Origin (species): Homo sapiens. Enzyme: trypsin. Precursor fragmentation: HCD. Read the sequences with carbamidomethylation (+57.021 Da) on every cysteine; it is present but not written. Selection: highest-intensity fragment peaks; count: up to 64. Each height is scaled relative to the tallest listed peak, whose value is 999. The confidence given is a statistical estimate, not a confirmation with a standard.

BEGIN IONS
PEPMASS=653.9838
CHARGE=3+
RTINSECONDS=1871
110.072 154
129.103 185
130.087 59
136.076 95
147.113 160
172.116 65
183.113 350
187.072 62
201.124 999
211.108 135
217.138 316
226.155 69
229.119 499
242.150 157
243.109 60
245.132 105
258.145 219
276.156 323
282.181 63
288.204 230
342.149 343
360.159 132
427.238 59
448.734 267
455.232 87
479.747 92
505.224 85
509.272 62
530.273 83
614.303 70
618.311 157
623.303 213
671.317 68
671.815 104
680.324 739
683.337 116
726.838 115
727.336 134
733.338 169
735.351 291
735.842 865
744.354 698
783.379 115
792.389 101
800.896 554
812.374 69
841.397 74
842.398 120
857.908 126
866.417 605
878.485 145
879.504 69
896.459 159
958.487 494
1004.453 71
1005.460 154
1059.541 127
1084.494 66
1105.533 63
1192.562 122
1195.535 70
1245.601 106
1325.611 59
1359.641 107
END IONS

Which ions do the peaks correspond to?
147.113 y1 +K, 276.156 y2 +E, 505.224 y4 +ND, 618.311 y5 +L, 733.338 y6 +D, 958.487 y8 +PK, 479.747 y8 2+, 1059.541 y9 +T, 530.273 y9 2+, 1245.601 y11 +GE, 623.303 y11 2+, 1359.641 y12 +N, 680.324 y12 2+, 744.354 y13 2+ +Q, 800.896 y14 2+ +L, 866.417 y15 2+ +M, 229.119 b2 +EV, 360.159 b3 +M, 614.303 b11 2+, 671.815 b12 2+ +D, 129.103 y1-H2O, 130.087 y1-NH3, 258.145 y2-H2O, 671.317 y12-H2O 2+, 735.351 y13-H2O 2+, 735.842 y13-NH3 2+, 792.389 y14-NH3 2+, 857.908 y15-NH3 2+, 211.108 b2-H2O, 342.149 b3-H2O, 455.232 b4-H2O, 1325.611 b12-NH3, 201.124 a2, 187.072 int(GE), 217.138 int(ML-CO), 226.155 int(PK), 242.150 int(LQ), 243.109 int(QN), 245.132 int(ML), 683.337 int(PKDLND)

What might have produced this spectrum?
#1 EVMLQNGETPKDLNDEK [99%]

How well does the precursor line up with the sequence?
m/z calculated: 653.9825. Resulting error: +2.1 ppm.

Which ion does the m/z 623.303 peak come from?
The ion observed at m/z 623.303 is y11 2+. It represents the last 11 residues (GETPKDLNDEK), charge 2+.